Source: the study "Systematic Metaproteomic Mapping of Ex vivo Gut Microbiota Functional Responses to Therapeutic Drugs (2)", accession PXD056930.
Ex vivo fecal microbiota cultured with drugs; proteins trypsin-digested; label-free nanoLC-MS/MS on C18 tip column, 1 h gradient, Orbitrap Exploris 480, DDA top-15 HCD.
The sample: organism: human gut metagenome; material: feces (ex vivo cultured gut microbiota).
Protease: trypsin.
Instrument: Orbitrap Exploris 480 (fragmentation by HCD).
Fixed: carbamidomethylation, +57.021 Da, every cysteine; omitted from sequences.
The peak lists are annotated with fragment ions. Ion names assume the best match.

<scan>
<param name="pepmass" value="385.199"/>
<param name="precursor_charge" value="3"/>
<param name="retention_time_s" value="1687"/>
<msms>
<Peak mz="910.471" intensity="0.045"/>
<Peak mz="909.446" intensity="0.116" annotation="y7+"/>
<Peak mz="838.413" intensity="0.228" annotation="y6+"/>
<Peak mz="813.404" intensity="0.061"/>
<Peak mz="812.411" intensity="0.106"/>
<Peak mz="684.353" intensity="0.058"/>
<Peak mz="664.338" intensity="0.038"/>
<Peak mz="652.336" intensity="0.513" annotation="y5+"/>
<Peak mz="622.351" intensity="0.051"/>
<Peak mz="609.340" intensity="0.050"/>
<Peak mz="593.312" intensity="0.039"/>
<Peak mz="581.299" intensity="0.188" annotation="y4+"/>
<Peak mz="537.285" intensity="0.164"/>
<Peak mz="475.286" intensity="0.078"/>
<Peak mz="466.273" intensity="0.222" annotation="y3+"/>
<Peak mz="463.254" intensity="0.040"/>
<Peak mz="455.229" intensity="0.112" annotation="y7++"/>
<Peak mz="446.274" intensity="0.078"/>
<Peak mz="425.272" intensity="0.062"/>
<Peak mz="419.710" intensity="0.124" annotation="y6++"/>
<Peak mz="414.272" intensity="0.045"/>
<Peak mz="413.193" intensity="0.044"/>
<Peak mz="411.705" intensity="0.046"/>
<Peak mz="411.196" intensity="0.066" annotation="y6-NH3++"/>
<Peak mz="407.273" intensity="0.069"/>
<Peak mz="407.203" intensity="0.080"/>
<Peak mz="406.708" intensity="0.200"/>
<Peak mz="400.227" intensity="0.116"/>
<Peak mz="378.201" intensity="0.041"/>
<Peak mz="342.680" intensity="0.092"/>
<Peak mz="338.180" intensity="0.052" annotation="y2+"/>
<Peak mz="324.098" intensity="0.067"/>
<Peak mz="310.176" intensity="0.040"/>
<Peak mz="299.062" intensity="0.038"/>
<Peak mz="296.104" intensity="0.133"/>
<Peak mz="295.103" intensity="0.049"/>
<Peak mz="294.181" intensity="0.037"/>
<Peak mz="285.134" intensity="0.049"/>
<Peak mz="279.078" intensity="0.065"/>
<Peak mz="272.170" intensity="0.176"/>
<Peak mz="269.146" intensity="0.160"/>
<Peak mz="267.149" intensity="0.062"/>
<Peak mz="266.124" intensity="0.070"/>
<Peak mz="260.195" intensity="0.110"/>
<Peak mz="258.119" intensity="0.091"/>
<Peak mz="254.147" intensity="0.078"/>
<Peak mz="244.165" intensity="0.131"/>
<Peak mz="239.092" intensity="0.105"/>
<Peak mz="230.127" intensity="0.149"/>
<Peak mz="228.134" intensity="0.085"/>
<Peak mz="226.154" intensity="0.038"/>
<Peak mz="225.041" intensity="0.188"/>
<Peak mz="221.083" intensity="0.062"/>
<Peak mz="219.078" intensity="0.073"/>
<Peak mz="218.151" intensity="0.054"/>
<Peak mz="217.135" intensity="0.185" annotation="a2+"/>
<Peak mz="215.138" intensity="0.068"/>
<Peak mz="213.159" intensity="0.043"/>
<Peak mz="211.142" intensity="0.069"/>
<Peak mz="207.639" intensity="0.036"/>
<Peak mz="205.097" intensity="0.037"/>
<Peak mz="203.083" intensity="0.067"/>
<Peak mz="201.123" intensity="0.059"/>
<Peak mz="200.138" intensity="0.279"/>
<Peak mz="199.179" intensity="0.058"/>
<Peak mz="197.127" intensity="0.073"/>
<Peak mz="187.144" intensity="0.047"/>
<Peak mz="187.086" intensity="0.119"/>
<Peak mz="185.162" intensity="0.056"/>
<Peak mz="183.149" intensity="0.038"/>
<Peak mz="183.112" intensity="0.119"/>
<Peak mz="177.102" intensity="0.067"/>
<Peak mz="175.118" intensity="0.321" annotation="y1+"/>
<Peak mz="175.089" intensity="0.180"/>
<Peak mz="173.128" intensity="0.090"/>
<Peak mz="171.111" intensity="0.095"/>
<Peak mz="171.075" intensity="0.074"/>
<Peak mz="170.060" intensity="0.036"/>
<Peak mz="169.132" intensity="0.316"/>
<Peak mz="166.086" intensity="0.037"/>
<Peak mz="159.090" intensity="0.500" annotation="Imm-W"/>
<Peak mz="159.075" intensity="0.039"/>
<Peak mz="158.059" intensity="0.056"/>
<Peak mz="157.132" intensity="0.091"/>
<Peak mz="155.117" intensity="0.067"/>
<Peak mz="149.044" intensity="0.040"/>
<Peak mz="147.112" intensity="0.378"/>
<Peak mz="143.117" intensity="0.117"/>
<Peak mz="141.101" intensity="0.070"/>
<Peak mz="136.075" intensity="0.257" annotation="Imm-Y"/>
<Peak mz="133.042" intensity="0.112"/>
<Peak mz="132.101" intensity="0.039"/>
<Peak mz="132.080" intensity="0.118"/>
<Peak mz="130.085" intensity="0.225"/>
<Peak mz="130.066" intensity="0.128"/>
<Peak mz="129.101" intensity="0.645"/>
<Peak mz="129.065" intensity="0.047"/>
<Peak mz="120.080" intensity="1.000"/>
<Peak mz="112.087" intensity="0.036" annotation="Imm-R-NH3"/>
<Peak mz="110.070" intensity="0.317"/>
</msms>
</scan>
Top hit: IMAWADKYR - confident, 99%
PTMs: none; Explained intensity: 24%; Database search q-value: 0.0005